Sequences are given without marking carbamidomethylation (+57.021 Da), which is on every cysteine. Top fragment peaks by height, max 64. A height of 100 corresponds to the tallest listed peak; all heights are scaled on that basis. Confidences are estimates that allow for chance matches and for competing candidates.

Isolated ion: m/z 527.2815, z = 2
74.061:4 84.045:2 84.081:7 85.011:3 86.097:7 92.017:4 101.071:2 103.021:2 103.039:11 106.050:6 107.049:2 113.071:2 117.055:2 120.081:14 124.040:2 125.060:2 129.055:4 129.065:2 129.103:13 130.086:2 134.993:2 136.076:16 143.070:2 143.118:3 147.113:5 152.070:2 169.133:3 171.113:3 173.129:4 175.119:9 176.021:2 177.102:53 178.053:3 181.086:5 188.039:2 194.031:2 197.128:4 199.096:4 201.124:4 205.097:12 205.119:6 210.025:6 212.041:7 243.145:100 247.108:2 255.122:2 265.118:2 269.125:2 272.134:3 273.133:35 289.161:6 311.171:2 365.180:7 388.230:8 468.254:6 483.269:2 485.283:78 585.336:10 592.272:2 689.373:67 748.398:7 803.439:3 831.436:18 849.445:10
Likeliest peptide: KTVAGGAYTVS (prob. 65%)
Measured neutral mass: 1052.548 Da
Peak annotations:
| m/z | ion |
|---|---|
| 74.061 | Imm-T |
| 84.081 | Imm-K-17 |
| 106.050 | y1 |
| 136.076 | Imm-Y |
| 205.119 | y2 |
| 585.336 | b7 |
| 748.398 | b8 |
| 831.436 | b9-18 |
| 849.445 | b9 |

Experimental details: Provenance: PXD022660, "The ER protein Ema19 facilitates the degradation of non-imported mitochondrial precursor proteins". The study covers Chlamydomonas reinhardtii and Saccharomyces cerevisiae. Experimental condition: material: cell lysate; medium: full medium with 2% glucose; extract: GFP-Trap co-immunoprecipitation, on-bead tryptic digest. Proteolytic enzyme: trypsin. The data come from Q Exactive HF. Fragment peaks have been charge-reduced to 1+ wherever their charge could be determined.